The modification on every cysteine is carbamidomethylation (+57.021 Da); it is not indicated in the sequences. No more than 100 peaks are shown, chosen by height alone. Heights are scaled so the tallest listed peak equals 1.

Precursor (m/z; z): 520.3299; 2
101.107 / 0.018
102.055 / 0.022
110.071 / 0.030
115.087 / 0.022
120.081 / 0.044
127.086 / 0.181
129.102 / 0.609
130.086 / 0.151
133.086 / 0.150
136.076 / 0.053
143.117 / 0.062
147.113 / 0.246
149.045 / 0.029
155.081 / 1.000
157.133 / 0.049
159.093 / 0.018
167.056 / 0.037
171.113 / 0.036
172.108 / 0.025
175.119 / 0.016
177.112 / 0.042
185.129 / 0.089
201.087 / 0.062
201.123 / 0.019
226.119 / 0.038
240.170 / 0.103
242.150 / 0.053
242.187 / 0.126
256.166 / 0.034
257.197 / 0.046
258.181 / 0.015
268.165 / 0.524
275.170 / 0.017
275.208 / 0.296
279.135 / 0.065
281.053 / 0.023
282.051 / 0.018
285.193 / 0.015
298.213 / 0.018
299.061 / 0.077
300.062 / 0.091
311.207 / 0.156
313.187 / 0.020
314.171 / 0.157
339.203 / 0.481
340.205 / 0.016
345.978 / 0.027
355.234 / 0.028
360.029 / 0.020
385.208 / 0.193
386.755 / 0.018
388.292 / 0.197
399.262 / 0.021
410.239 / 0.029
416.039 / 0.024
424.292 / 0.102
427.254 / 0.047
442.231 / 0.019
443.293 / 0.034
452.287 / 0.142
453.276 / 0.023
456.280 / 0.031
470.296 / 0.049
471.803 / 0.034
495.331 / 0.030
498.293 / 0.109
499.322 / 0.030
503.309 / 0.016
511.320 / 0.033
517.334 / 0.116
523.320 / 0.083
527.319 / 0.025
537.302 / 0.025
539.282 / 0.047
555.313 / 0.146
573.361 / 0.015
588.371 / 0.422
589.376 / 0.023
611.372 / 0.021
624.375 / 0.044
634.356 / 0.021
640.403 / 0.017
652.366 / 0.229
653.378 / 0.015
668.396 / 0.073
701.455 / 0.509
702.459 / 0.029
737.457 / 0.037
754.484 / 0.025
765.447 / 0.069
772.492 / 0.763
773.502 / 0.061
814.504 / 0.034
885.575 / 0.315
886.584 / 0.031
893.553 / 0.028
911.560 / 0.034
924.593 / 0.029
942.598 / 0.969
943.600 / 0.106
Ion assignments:
147.113  y1 +K
275.208  y2 +K
388.292  y3 +I
517.334  y4 +E
588.371  y5 +A
701.455  y6 +I
772.492  y7 +A
885.575  y8 +L
443.293  y8++
942.598  y9 +G
471.803  y9++
155.081  b2 +PG
268.165  b3 +L
339.203  b4 +A
452.287  b5 +I
523.320  b6 +A
652.366  b7 +E
765.447  b8 +I
893.553  b9 +K
129.102  y1-H2O
130.086  y1-NH3
257.197  y2-H2O
258.181  y2-NH3
499.322  y4-H2O
754.484  y7-H2O
924.593  y9-H2O
634.356  b7-H2O
127.086  a2
240.170  a3
311.207  a4
424.292  a5
495.331  a6
624.375  a7
737.457  a8
511.320  prec-H2O++
143.117  internal-GL-CO
157.133  internal-LA-CO
171.113  internal-GL
185.129  internal-LA
201.087  internal-AE
242.150  internal-GLA
242.187  internal-IK
256.166  internal-AIA
298.213  internal-LAI
314.171  internal-IAE
355.234  internal-GLAI
385.208  internal-AIAE
427.254  internal-IAEI
101.107  imm. K
102.055  imm. E
340.205  b4 M+1
589.376  y5 M+1
702.459  y6 M+1
773.502  y7 M+1
886.584  y8 M+1
943.600  y9 M+1
Shortlist:
1. PGLAIAEIKK, high
Mods: none
Formula: C48H86N12O13
Theoretical neutral mass: 1038.6437 Da
Share of listed intensity explained: 85%
Bond coverage: 9 of 9
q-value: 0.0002
Species: Saccharomyces cerevisiae
Order not shown by the fragments: none

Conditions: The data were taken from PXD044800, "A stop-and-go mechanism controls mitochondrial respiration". Organism of origin: Saccharomyces cerevisiae. Proteins were proteolysed with trypsin. Instrument of acquisition: Orbitrap Exploris 480.